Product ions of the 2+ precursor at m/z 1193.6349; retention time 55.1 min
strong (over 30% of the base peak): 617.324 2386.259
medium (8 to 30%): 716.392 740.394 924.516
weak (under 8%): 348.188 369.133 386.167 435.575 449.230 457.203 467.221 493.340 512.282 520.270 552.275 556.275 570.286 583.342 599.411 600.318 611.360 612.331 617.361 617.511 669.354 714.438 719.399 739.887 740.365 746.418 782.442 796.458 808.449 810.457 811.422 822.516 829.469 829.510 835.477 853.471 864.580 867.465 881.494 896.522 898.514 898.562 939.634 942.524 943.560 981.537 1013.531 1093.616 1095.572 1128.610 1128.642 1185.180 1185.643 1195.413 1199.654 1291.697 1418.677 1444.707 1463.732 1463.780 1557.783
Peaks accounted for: [(348.19, "y4"), (386.17, "b4"), (449.23, "y5"), (457.20, "b5"), (520.27, "y6"), (556.28, "b6"), (617.32, "y7"), (669.35, "b7"), (716.39, "y8"), (740.39, "b8"), (829.47, "y9"), (835.48, "b9-H2O"), (853.47, "b9"), (896.52, "a10"), (924.52, "b10"), (981.54, "b11"), (1095.57, "b12"), (1128.61, "y12"), (1291.70, "y13"), (1444.71, "b15"), (1557.78, "b16"), (2386.26, "precursor")]
Candidates:
* AQADAVLALAGNYDAILVPATSGGK (very high)
PTMs: none
Backbone bonds with an ion: 17 of 24
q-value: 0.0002
Protein match: Electron transfer flavoprotein subunit alpha (CCNA_00763, A0A0H3C7R1)
Position in protein: 72-96
Cleavage: one end was not made by the enzyme

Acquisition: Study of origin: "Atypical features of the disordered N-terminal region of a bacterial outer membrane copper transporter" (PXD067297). organism=Caulobacter vibrioides NA1000. The proteins were cleaved with trypsin. What were the spectra measured on? timsTOF Pro.